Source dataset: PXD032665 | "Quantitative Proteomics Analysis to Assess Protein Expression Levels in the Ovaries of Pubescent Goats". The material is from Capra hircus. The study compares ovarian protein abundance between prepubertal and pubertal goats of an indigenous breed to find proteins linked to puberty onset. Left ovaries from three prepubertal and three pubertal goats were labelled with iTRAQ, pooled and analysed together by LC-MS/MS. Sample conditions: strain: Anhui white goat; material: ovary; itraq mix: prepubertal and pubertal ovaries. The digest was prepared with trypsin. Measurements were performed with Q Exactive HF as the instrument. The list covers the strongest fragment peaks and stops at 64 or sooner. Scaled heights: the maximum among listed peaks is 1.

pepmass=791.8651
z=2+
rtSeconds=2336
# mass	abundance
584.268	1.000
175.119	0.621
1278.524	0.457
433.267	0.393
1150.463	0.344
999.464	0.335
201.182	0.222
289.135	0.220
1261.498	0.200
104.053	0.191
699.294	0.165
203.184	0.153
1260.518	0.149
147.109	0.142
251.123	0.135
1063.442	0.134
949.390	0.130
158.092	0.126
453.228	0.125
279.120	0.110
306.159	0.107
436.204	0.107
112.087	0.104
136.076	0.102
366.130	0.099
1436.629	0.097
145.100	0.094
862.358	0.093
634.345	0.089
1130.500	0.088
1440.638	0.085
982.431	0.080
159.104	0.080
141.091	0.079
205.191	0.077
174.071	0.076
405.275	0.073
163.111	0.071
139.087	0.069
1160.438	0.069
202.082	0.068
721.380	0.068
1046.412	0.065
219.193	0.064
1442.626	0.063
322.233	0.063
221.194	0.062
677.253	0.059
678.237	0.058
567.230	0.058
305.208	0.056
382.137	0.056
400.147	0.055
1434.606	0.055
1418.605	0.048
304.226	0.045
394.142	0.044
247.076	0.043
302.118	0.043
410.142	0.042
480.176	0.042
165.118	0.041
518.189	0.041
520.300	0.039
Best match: (itraq8)-QSNSYDMFMR
Posterior probability: 0.99
Explained intensity: 60%
Backbone bonds with an ion: 9 of 9
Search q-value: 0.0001
Neutral mass: 1581.716 Da
Order not fixed by the main ion series: none
Marked peaks:
mz,ion
104.053,immonium M
112.087,immonium R-NH3
136.076,immonium Y
158.092,y1-NH3
175.119,y1
202.082,int SN
247.076,int DM
289.135,y2-NH3
306.159,y2
366.130,int SYD
394.142,int DMF
405.275,a1
433.267,b1
436.204,y3-NH3
453.228,y3
520.300,b2
584.268,y4
634.345,b3
699.294,y5
721.380,b4
862.358,y6
949.390,y7
982.431,b6-NH3
999.464,b6
1046.412,y8-NH3
1063.442,y8
1130.500,b7
1150.463,y9